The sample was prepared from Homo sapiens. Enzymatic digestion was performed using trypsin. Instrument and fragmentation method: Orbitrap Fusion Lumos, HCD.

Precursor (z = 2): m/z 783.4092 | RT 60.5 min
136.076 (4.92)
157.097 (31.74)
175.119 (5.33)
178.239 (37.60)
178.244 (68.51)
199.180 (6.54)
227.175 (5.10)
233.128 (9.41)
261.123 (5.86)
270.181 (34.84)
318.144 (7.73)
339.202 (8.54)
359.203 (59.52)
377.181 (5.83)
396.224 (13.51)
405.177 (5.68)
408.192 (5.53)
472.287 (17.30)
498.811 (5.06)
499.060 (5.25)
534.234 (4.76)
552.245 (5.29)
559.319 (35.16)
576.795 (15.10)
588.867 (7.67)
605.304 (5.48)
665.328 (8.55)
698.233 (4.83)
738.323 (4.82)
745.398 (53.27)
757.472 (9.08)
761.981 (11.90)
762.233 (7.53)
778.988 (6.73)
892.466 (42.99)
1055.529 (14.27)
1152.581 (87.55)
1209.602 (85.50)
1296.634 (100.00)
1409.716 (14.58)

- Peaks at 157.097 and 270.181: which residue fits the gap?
  The separation is 113.084, consistent with leucine or isoleucine (L/I) at residue mass 113.084.

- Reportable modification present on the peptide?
  Yes, it carries carbamylation on the N-terminus.

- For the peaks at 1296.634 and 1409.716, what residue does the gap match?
  The gap amounts to 113.082; the matching residue is leucine or isoleucine (L/I) at residue mass 113.084.

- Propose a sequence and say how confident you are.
  (carb)-LLSGPYFWSLPSR (85%)

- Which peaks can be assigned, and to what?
  1296.63: y11, 1152.58: y9, 1209.60: y10, 359.20: y3, 745.40: y6, 892.47: y7, 559.32: y5, 270.18: b2, 157.10: b1, 472.29: y4, 576.80: y9²⁺, 1409.72: y12, 1055.53: y8, 396.22: b4-H2O, 233.13: int. PY-CO, 339.20: b3-H2O, 318.14: int. GPY, 261.12: int. PY, 405.18: int. SGPY, 408.19: int. PYF, 605.30: y10²⁺, 175.12: y1, 136.08: imm. Y

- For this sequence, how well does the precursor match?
  Calculated m/z: 783.4092; error: 0.0 ppm.

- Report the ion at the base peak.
  At m/z 1296.634 the ion is y11, which denotes the last 11 residues (SGPYFWSLPSR), charge 1+.

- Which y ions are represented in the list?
  y1, y3, y4, y5, y6, y7, y8, y9, y10, y11 and y12.